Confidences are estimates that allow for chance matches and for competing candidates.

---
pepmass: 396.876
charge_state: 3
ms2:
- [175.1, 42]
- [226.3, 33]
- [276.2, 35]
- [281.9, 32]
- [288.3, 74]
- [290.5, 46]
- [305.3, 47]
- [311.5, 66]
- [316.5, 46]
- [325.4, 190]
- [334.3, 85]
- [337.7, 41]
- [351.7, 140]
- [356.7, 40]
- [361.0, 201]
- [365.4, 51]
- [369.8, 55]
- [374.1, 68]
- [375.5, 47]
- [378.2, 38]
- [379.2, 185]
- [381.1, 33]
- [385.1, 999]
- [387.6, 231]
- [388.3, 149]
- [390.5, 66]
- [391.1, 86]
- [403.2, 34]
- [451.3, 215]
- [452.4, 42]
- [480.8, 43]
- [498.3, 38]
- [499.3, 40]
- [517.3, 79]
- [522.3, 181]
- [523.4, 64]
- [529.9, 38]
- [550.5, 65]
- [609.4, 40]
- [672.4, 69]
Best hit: HQLNSSAYIR
Probability: 0.99
Mods: none; Elemental formula: C51H81N17O16; Monoisotopic mass: 1187.6047 Da; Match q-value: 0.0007; Neutral mass: 1187.606 Da; Order not fixed by the main ion series: H1-L3, N4-S5
Explained peaks: y1 at 175.1 | y2 at 288.3 | y3 at 451.3 | y4 at 522.3 | y5 at 609.4 | y5^2 at 305.3 | b3 at 379.2 | b6^2 at 334.3 | b7^2 at 369.8 | b6-H2O^2 at 325.4 | prec-H2O^3 at 391.1 | y3 M+1 at 452.4 | y4 M+1 at 523.4

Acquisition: The study covers Bathymodiolus thermophilus and Bathymodiolus azoricus. Enzymatic digestion was performed using trypsin. Fragment m/z values are accurate only to about 0.5.